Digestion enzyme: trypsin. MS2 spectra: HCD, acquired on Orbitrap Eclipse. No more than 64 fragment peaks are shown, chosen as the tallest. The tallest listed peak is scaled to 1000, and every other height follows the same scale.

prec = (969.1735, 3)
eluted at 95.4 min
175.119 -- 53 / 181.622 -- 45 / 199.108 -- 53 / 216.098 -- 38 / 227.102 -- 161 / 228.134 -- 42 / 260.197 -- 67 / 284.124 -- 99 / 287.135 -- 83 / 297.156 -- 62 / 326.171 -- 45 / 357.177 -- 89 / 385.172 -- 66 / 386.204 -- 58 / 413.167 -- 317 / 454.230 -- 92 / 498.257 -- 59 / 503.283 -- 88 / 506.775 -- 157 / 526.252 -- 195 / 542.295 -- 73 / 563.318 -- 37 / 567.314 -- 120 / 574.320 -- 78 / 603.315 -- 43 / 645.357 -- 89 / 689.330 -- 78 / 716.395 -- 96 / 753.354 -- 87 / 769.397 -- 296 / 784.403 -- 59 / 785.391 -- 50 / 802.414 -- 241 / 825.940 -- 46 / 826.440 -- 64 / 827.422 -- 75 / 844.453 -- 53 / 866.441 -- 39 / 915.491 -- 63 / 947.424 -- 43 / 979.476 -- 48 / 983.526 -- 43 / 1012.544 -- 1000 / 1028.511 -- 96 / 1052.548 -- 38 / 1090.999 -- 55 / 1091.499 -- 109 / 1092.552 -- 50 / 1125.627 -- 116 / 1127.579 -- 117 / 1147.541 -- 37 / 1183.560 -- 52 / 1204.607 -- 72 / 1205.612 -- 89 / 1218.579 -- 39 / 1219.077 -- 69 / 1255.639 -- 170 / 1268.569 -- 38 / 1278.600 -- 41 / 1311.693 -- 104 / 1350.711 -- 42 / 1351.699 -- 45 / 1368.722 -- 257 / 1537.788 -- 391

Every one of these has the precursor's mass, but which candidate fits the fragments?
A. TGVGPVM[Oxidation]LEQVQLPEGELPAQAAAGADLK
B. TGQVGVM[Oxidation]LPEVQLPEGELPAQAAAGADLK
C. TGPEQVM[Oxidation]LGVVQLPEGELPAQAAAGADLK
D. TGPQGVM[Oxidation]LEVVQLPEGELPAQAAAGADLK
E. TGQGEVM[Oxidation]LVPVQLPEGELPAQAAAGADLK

TGQVGVM[Oxidation]LPEVQLPEGELPAQAAAGADLK, choice B.

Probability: 99%
Fragment matches: 199.108 (int PE-CO), 227.102 (int PE), 228.134 (int QV), 260.197 (y2), 284.124 (int PEG), 287.135 (b3), 297.156 (int PAQ), 326.171 (int PEV), 357.177 (int EVQ), 386.204 (b4), 413.167 (int PEGE), 454.230 (int PEVQ), 498.257 (y11-NH3²⁺), 503.283 (y5), 506.775 (y11²⁺), 526.252 (int PEGEL), 542.295 (b6), 563.318 (y12²⁺), 567.314 (int PEVQL), 574.320 (y6), 645.357 (y7), 689.330 (b7), 716.395 (y8), 769.397 (y16²⁺), 784.403 (b8-H2O), 785.391 (b8-NH3), 802.414 (b8), 825.940 (y17²⁺), 826.440 (y9-H2O), 827.422 (y9-NH3), 844.453 (y9), 915.491 (y10), 1012.544 (y11), 1028.511 (b10), 1052.548 (y21²⁺), 1125.627 (y12), 1127.579 (b11), 1255.639 (b12), 1311.693 (y14), 1350.711 (b13-H2O), 1351.699 (b13-NH3), 1368.722 (b13), 1537.788 (y16)